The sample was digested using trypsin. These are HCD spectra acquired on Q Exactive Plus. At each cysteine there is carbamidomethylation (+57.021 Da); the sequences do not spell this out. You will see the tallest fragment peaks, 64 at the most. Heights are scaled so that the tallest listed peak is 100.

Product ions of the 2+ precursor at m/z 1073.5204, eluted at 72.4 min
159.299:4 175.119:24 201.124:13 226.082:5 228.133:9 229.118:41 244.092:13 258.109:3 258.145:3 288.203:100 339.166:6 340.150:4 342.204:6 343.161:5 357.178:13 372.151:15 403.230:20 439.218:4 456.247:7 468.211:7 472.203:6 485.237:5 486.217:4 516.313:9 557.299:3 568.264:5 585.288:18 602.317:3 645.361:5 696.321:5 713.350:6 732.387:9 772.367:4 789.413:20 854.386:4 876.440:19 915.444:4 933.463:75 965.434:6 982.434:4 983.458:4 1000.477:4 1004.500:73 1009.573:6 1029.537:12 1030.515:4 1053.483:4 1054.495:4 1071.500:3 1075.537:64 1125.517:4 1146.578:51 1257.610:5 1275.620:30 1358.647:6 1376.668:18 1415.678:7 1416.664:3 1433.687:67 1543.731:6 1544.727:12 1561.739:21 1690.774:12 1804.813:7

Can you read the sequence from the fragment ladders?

For precursor m/z 1073.5204 and charge 2+: neutral mass 2145.026 Da.

Start at 19.018 (water plus a proton) and follow the y series from the C-terminus:
y1 175.119: +156.101 = R
y2 288.203: +113.084 = L/I
y3 403.230: +115.027 = D
y4 516.313: +113.083 = L/I
y5 645.361: +129.048 = E
y6 732.387: +87.026 = S
y7 789.413: +57.026 = G
y8 876.440: +87.027 = S
y9 933.463: +57.023 = G
y10 1004.500: +71.037 = A
y11 1075.537: +71.037 = A
y12 1146.578: +71.041 = A
y13 1275.620: +129.042 = E
y14 1376.668: +101.048 = T
y15 1433.687: +57.019 = G
y16 1561.739: +128.052 = Q
y17 1690.774: +129.035 = E
y18 1804.813: +114.039 = N
Gap from the last y ion to MH+: 341.22 = an unresolved gap

Stepping through the b ions from the N-terminus, beginning from a proton (1.007):
b2 229.118: +228.111 = a mass that would fit D + L/I, or E + V, or M + P
b3 342.204: +113.086 = L/I
b4 456.247: +114.043 = N
b5 585.288: +129.041 = E
b6 713.350: +128.062 = Q
b(n) 1071.500: +358.150 = an unresolved gap

Result: [gap 228.111]LNEQGTEAAAGSGSELDLR, incomplete where a mass is shown. L stands for leucine or isoleucine, which have the same mass.

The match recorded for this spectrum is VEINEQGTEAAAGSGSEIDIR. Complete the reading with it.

VE weighs 228.111, for the gap of 228.111.
Its calculated mass is 2145.019 Da, and the precursor gives 2145.026.

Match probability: 0.99
Fragment matches: y1 +R at 175.12, y2 +I at 288.20, y3 +D at 403.23, y4 +I at 516.31, y5 +E at 645.36, y6 +S at 732.39, y7 +G at 789.41, y8 +S at 876.44, y9 +G at 933.46, y10 +A at 1004.50, y11 +A at 1075.54, y12 +A at 1146.58, y13 +E at 1275.62, y14 +T at 1376.67, y15 +G at 1433.69, y16 +Q at 1561.74, y17 +E at 1690.77, y18 +N at 1804.81, b2 +VE at 229.12, b3 +I at 342.20, b4 +N at 456.25, b5 +E at 585.29, b6 +Q at 713.35, b10 at 1071.50, y9-H2O at 915.44, y13-H2O at 1257.61, y14-H2O at 1358.65, y15-H2O at 1415.68, y15-NH3 at 1416.66, y16-H2O at 1543.73, y16-NH3 at 1544.73, y16-H2O++ at 772.37, b4-NH3 at 439.22, b5-NH3 at 568.26, b6-NH3 at 696.32, b8-NH3 at 854.39, b9-H2O at 982.43, b10-H2O at 1053.48, b11-NH3 at 1125.52, a2 at 201.12, NE-H2O internal at 226.08, IN internal at 228.13, NE internal at 244.09, EQ internal at 258.11, EIN-H2O internal at 339.17, EAAA internal at 343.16, EIN internal at 357.18, NEQ internal at 372.15, INEQ internal at 485.24, EINE internal at 486.22, b10-H2O M+1 at 1054.50